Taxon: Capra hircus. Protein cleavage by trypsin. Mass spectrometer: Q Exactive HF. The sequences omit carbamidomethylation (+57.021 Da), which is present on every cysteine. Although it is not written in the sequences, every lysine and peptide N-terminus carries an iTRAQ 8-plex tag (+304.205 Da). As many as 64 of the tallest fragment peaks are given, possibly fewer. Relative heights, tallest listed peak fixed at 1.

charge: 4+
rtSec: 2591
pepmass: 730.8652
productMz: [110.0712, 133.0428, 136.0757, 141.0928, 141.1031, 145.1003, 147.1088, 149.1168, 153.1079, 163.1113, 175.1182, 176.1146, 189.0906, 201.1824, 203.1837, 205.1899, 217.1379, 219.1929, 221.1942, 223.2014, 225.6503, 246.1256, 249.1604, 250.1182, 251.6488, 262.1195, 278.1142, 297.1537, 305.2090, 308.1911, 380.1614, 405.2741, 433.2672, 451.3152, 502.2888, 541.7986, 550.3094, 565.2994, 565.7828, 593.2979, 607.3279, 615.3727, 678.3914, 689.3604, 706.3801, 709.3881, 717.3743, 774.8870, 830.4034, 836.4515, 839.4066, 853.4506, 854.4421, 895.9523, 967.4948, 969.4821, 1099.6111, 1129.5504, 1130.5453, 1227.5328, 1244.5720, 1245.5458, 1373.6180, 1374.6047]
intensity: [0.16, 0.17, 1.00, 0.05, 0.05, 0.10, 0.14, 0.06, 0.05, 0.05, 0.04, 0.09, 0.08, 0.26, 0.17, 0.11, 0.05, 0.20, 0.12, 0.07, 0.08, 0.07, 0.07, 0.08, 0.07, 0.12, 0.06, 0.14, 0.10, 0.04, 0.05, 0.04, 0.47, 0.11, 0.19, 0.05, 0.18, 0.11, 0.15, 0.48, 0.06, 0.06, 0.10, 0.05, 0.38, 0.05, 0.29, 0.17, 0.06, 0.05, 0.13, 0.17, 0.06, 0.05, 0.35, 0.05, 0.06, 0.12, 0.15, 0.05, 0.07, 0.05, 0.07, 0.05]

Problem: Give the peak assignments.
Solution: 451.3152: y1 +K; 1099.6111: y6; 550.3094: y6^2; 607.3279: y7^2 +N; 717.3743: y9^2 +GY; 774.8870: y10^2 +N(+0.98); 839.4066: y11^2 +E; 895.9523: y12^2 +L; 433.2672: b1 +Q; 593.2979: b2 +C; 706.3801: b3 +I; 853.4506: b4 +F; 967.4948: b5 +N; 1130.5453: b6 +Y; 541.7986: y6-NH3^2; 830.4034: y11-H2O^2; 689.3604: b3-NH3; 405.2741: a1; 565.2994: a2; 678.3914: a3; 250.1182: int(NY-CO); 262.1195: int(FN); 278.1142: int(NY); 110.0712: imm. H; 133.0428: imm. C(cam); 136.0757: imm. Y; 305.2090: whole tag

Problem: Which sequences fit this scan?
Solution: QCIFNYLEN(+0.98)GYNPHREEK (confidence 0.99)

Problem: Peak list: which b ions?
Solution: b1, b2, b3, b4, b5 and b6.

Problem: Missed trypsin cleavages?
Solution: The number of missed sites is 1: after R15.

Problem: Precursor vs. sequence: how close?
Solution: The error is -4.0 ppm, given a calculated m/z of 730.8682.

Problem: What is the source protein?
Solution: Complement factor H (CFH, A0A452FF76), residues 386 to 403.